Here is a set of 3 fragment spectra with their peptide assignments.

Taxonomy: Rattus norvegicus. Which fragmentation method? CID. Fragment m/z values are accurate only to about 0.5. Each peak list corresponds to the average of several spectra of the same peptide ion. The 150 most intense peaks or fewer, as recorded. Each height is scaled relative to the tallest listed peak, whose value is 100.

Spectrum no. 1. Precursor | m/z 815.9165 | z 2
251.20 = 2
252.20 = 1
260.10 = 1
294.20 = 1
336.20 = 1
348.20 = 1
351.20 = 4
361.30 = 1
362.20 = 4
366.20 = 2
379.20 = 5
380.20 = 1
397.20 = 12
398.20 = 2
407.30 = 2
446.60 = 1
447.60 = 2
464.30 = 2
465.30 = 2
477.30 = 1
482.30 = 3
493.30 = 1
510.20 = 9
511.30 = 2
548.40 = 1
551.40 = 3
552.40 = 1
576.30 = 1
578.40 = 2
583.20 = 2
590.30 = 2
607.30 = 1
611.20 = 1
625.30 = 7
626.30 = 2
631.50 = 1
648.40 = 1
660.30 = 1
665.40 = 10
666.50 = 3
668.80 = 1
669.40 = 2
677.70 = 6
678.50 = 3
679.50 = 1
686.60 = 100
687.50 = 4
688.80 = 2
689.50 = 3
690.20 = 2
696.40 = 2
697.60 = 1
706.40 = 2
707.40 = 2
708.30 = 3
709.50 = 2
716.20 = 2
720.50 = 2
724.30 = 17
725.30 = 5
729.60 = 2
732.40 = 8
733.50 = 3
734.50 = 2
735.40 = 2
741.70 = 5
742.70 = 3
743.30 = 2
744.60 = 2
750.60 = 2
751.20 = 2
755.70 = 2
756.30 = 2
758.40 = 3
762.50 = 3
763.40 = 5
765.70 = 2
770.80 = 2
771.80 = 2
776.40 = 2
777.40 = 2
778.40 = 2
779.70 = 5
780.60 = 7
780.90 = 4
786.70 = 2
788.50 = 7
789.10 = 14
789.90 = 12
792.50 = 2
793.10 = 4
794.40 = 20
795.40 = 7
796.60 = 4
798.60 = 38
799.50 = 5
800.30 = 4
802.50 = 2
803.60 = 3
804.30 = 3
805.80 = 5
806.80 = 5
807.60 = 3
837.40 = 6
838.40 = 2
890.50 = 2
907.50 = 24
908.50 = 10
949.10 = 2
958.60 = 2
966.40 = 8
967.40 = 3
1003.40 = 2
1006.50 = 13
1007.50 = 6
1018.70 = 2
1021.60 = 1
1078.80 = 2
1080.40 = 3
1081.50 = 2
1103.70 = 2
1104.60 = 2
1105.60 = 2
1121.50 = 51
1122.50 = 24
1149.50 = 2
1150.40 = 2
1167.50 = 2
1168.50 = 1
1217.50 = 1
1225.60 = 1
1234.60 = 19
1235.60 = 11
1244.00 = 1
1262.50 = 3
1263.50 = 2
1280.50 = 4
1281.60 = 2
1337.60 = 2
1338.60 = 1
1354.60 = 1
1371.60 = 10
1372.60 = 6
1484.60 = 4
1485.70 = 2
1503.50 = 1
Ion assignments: 351.20 -> y3; 379.20 -> b3-H2O; 380.20 -> b3-H2O isotope; 397.20 -> b3; 398.20 -> b3 isotope; 464.30 -> y4; 482.30 -> a4; 510.20 -> b4; 511.30 -> b4 isotope; 551.40 -> y5; 552.40 -> y5 isotope; 625.30 -> b5; 626.30 -> b5 isotope; 665.40 -> y6; 666.50 -> y6 isotope; 686.60 -> y12++; 696.40 -> a6; 724.30 -> b6; 725.30 -> b6 isotope; 776.40 -> y7-H2O; 794.40 -> y7; 795.40 -> y7 isotope; 837.40 -> b7; 838.40 -> b7 isotope; 907.50 -> y8; 908.50 -> y8 isotope; 966.40 -> b8; 967.40 -> b8 isotope; 1006.50 -> y9; 1007.50 -> y9 isotope; 1080.40 -> b9; 1081.50 -> b9 isotope; 1104.60 -> y10-NH3; 1105.60 -> y10-NH3 isotope; 1121.50 -> y10; 1122.50 -> y10 isotope; 1150.40 -> b10-NH3; 1167.50 -> b10; 1168.50 -> b10 isotope; 1234.60 -> y11; 1235.60 -> y11 isotope; 1262.50 -> b11-H2O; 1280.50 -> b11; 1281.60 -> b11 isotope; 1337.60 -> b12; 1338.60 -> b12 isotope; 1371.60 -> y12; 1372.60 -> y12 isotope; 1484.60 -> b13; 1485.70 -> b13 isotope
Interpretation: MQHIDVLENSLGFK 99%
Order not fixed by the main ion series: M1-Q2

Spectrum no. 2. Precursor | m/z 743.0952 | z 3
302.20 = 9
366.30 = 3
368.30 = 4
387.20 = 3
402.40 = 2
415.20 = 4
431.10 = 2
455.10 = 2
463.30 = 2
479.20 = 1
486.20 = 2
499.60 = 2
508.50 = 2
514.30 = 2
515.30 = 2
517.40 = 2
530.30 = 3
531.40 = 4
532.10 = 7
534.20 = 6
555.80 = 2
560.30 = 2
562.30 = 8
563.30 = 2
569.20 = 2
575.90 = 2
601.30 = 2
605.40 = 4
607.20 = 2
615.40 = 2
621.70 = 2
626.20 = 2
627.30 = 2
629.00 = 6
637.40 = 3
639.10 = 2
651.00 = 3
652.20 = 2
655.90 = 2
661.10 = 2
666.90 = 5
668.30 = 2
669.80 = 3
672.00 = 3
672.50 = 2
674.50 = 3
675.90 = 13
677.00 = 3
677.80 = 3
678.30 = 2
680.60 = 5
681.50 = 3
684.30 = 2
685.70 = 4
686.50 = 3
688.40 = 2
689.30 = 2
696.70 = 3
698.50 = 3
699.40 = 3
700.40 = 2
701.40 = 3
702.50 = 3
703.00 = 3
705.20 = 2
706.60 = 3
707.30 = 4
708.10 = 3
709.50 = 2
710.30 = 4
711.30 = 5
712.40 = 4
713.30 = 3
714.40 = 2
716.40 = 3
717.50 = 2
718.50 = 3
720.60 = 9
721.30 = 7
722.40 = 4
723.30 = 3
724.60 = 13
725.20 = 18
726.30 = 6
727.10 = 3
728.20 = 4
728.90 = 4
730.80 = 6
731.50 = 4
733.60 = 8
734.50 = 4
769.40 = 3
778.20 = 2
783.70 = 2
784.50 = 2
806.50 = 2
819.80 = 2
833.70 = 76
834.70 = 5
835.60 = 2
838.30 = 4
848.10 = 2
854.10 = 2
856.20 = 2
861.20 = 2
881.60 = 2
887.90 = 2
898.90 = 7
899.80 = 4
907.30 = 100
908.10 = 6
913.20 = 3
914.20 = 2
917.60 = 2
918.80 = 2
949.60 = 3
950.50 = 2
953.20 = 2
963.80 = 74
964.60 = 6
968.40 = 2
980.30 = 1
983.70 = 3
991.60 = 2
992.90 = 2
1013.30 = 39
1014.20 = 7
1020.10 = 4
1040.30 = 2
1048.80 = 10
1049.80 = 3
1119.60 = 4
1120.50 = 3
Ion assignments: 302.20 -> b3; 415.20 -> b4; 562.30 -> b5; 563.30 -> b5 isotope; 675.90 -> b12++ or y17+++; 720.60 -> y12++; 724.60 -> b13++; 833.70 -> y14++; 907.30 -> y15++; 963.80 -> y16++; 1013.30 -> y17++; 1048.80 -> y18++
Interpretation: MAVLFPQVIVDHPFLFLIK 99%
Order not fixed by the main ion series: P6-Q7, V8-P13, F14-K19

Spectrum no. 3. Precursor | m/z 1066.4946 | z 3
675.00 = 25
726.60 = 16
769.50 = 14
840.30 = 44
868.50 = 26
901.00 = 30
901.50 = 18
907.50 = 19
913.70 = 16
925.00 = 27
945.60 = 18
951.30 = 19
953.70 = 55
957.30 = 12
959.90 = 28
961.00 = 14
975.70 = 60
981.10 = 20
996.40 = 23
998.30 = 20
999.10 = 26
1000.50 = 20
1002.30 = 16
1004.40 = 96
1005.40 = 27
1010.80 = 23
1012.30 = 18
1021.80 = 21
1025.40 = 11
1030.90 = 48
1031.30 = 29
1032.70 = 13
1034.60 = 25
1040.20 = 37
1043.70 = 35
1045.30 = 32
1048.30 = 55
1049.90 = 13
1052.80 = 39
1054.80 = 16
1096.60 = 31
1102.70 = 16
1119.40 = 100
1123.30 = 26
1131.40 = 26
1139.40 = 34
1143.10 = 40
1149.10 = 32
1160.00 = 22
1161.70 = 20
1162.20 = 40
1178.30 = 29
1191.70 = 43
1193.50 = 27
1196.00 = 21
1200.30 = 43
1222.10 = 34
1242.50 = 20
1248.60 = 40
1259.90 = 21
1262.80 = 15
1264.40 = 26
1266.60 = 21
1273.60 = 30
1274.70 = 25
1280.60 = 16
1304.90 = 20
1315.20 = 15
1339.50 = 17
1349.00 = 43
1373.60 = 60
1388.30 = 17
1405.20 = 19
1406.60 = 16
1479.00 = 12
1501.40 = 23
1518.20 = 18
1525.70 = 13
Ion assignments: 840.30 -> y15++ or b13++; 868.50 -> b14++; 907.50 -> y8; 925.00 -> b15++; 953.70 -> y17++; 975.70 -> b16++; 1004.40 -> y9; 1005.40 -> y9 isotope; 1010.80 -> y18++; 1030.90 -> b17-H2O++; 1040.20 -> b17++; 1119.40 -> y10; 1178.30 -> b9; 1200.30 -> y21++; 1248.60 -> y11; 1259.90 -> b21++; 1273.60 -> y22++; 1315.20 -> b22-H2O++; 1373.60 -> b23++
Interpretation: LEFFDFTYDLNLC[Carbamidomethyl]GLTEDPDLQVSSMK 90%
Order not fixed by the main ion series: L1-D5, T7-D9, N11-G14, D20-L21, Q22-V23, S24-K27